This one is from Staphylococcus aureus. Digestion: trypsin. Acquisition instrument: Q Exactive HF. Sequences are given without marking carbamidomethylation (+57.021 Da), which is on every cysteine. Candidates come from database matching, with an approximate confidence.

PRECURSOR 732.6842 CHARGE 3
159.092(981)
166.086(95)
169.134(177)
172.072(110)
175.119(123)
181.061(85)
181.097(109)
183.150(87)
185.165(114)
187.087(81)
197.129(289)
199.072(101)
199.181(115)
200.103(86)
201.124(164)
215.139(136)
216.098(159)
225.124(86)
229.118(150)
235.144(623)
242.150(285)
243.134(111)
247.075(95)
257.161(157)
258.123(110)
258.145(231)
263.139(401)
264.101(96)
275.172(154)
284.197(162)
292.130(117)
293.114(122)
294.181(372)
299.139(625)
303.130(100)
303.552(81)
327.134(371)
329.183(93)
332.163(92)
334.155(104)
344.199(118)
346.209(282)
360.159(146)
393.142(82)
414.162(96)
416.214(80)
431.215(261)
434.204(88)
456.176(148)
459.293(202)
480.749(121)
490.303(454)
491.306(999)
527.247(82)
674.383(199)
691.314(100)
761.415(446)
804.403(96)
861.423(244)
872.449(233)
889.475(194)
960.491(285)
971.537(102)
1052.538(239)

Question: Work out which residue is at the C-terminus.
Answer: Lysine [K].

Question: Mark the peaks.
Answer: 159.092 is W immonium, 235.144 is a2, 761.415 is y7, 263.139 is b2, 294.181 is y5²⁺, 346.209 is y3, 1052.538 is y9, 872.449 is y8-NH3, 258.145 is y2-NH3, 459.293 is y4, 674.383 is y6, 889.475 is y8, 257.161 is y2-H2O, 275.172 is y2, 344.199 is b3-H2O, 303.130 is int(QSS), 329.183 is y3-NH3, 434.204 is int(YVGN), 393.142 is int(NYD), 416.214 is int(SSQL)

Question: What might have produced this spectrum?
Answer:
1. VYVGNYDFWYQSSQLAQK, confident, 99%

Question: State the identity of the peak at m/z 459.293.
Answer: The peak at m/z 459.293 is y4: the last 4 residues (LAQK), charge 1+.

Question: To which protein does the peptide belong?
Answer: ABC transporter ATP-binding protein (yheS_1, A0A2S6DH91), residues 232 to 249; number of other genes with the same peptide: 6.